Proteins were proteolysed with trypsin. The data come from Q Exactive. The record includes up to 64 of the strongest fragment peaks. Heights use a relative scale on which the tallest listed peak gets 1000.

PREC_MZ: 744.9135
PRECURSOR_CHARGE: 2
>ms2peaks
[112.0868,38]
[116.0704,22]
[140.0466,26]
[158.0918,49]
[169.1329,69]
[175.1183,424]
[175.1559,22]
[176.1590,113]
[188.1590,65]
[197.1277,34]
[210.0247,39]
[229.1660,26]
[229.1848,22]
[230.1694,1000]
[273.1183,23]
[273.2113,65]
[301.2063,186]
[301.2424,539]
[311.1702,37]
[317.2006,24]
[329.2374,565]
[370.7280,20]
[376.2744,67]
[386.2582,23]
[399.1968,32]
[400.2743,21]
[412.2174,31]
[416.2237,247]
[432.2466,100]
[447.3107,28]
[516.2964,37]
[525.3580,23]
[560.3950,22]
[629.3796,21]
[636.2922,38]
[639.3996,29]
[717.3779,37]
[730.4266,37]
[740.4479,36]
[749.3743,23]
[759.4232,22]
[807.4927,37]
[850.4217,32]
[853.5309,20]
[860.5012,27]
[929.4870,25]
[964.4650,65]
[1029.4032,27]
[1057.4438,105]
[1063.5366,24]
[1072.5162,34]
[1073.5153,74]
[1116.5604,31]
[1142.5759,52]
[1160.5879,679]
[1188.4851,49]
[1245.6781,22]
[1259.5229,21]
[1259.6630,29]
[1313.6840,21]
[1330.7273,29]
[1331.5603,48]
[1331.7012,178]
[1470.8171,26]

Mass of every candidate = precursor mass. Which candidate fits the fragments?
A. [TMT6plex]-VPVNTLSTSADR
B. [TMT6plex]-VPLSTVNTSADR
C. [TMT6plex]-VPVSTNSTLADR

[TMT6plex]-VPVNTLSTSADR, option A. In terms of matched b and y ions, the counts are 12 for A, 4 for B and 6 for C.

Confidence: very high, 99%
Assigned peaks: imm. R-NH3 = 112.0868, y1-NH3+ = 158.0918, int PV-CO = 169.1329, y1+ = 175.1183, int PV = 197.1277, tag ion = 230.1694, y2-NH3+ = 273.1183, a1+ = 301.2424, int PVN = 311.1702, b1+ = 329.2374, int PVNT = 412.2174, b3+ = 525.3580, y6+ = 636.2922, b4+ = 639.3996, b5+ = 740.4479, y7+ = 749.3743, y8+ = 850.4217, b6+ = 853.5309, y9+ = 964.4650, y10+ = 1063.5366, y11-H2O+ = 1142.5759, y11+ = 1160.5879